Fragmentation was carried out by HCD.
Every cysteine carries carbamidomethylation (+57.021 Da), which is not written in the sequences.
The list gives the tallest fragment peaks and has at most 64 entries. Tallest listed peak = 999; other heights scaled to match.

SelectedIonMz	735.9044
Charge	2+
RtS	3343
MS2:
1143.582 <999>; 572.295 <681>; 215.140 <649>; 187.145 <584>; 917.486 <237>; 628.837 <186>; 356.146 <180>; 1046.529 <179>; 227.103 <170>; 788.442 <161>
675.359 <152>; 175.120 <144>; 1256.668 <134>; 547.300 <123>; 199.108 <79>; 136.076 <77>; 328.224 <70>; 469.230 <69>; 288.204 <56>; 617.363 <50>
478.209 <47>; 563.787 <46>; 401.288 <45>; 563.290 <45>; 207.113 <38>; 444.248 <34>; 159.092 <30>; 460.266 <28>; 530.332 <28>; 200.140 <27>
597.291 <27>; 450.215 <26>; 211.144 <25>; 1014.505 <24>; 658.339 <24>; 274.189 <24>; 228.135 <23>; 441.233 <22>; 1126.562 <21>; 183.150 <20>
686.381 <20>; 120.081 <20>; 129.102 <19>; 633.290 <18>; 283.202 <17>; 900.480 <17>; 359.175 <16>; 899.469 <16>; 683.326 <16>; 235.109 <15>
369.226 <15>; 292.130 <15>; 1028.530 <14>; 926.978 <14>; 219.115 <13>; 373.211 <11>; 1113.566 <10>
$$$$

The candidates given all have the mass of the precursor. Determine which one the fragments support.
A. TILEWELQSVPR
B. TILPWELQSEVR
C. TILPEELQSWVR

Answer: C (TILPEELQSWVR).

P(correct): 0.99
Identified fragments:
immonium W 159.092
y1 175.120
internal LP-CO 183.150
a2 187.145
internal PE-CO 199.108
internal LP 211.144
b2 215.140
internal PE 227.103
y2 274.189
b3 328.224
internal PEE 356.146
y3 460.266
internal LPEE 469.230
y4 547.300
y9-H2O++ 563.290
y9-NH3++ 563.787
y9++ 572.295
internal PEELQ 597.291
y10++ 628.837
y5-NH3 658.339
y5 675.359
y6 788.442
y7-H2O 899.469
y7-H2O 13C 900.480
y7 917.486
y8 1046.529
y9-NH3 1126.562
y9 1143.582
y10 1256.668